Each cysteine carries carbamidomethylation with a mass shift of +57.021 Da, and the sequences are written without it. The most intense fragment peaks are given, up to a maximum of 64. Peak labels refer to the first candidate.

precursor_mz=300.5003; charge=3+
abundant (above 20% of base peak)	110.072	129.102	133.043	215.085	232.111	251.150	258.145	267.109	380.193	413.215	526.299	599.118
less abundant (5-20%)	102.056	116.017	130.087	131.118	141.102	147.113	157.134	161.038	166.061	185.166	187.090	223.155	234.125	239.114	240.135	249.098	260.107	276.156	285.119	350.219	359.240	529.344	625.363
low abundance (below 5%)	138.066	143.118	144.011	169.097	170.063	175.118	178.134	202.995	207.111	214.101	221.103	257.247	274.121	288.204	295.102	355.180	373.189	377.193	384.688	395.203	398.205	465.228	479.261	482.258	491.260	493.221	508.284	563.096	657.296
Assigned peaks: 147.113 = y1+ +K, 276.156 = y2+ +E, 413.215 = y3+ +H, 207.111 = y3++, 526.299 = y4+ +L, 625.363 = y5+ +V, 274.121 = b2+ +LC, 373.189 = b3+ +V, 129.102 = y1-H2O+, 130.087 = y1-NH3+, 258.145 = y2-H2O+, 395.203 = y3-H2O+, 508.284 = y4-H2O+, 384.688 = y6-NH3++, 355.180 = b3-H2O+, 350.219 = internal-VLH, 380.193 = internal-LHE, 479.261 = internal-VLHE, 102.056 = imm(E), 110.072 = imm(H), 133.043 = imm(C(cam))
Call: LCVLHEK as its M+1 isotope (0.85); or something else (0.15)
Backbone bonds with an ion: 5 of 6

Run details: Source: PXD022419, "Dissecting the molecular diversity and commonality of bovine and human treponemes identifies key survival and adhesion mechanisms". The sample: organism: Treponema pedis; material: cell pellet. Proteolytic enzyme: trypsin. Instrument | Q Exactive.